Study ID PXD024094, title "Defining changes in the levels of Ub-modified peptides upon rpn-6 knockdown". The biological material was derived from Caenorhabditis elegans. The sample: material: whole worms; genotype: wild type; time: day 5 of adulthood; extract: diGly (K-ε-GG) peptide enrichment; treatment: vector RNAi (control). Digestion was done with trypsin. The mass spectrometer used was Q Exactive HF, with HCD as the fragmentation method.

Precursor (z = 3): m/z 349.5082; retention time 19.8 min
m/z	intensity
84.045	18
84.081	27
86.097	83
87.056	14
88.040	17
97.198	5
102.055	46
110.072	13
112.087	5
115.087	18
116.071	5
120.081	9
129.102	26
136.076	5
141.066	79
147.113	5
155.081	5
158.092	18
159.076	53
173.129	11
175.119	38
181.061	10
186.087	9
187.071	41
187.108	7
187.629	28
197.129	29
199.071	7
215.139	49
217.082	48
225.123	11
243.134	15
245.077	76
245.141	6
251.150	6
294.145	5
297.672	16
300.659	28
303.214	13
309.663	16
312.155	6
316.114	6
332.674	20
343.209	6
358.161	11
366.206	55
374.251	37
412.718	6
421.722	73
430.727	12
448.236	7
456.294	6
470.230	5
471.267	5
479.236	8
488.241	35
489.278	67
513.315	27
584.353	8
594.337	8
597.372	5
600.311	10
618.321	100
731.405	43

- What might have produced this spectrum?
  {"ADELEDAKR": "99%"}

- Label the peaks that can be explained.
  175.119 is y1, 303.214 is y2, 374.251 is y3, 187.629 is y3++, 489.278 is y4, 245.141 is y4++, 618.321 is y5, 309.663 is y5++, 731.405 is y6, 366.206 is y6++, 430.727 is y7++, 488.241 is y8++, 187.071 is b2, 316.114 is b3, 158.092 is y1-NH3, 471.267 is y4-H2O, 600.311 is y5-H2O, 300.659 is y5-H2O++, 421.722 is y7-H2O++, 479.236 is y8-H2O++, 159.076 is a2, 215.139 is internal EL-CO, 217.082 is internal DE-CO, 225.123 is internal EL-H2O, 243.134 is internal EL, 245.077 is internal DE, 358.161 is internal DEL, 84.045 is immonium E-H2O, 84.081 is immonium K-NH3, 86.097 is immonium L/I, 88.040 is immonium D, 102.055 is immonium E, 112.087 is immonium R-NH3